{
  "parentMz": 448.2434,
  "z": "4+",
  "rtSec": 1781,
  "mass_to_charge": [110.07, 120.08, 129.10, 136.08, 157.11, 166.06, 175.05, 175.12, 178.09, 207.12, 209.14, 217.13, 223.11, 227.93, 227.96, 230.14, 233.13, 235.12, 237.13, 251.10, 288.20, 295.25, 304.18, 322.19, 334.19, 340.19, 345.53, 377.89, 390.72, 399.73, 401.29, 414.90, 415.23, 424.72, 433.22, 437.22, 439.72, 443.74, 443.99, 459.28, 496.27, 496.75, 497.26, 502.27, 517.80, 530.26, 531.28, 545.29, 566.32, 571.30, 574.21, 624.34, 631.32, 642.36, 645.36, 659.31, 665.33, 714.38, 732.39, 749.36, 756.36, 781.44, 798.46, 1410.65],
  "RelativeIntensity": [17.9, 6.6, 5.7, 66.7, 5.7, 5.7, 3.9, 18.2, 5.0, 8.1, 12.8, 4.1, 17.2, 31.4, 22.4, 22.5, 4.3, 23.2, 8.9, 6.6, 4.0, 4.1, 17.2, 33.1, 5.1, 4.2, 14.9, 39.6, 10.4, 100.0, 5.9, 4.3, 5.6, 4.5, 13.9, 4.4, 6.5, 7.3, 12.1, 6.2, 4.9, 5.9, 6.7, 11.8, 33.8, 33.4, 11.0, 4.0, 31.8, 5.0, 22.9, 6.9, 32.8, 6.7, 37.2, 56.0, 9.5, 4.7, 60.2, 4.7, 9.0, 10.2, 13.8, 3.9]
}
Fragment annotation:
399.73	y6^2
659.31	b5
377.89	y9^3
517.80	y8^2
631.32	a5
566.32	y9^2
235.12	int PH
230.14	y3^2
175.12	y1
110.07	imm H
304.18	b2
345.53	y8^3
798.46	y6
209.14	int HV-CO
443.99	prec-NH3^4
781.44	y6-NH3
756.36	b6
237.13	int HV
207.12	int PH-CO
443.74	prec-H2O^4
624.34	int PLEQR
120.08	imm F
459.28	y3
496.75	b8^2
157.11	y1-H2O
334.19	int PHV
571.30	y4-NH3
496.27	y12^3
340.19	int PLE
545.29	b9^2
Match: RFPEEPHVPLEQRR (0.99)
Chemical formula: C79H124N26O22; Calculated mass: 1788.9383 Da; Precursor mass error: +3.4 ppm; Explained intensity: 53%; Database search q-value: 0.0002; Residues whose order the peaks leave open: R1-F2, P3-E5, H7-V8, L10-E11, Q12-R13

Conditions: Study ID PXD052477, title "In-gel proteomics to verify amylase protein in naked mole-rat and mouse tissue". Species in the dataset: Mus musculus and Heterocephalus glaber. Protease for the digest: trypsin. Instrument: Orbitrap Exploris 480; fragmentation: HCD.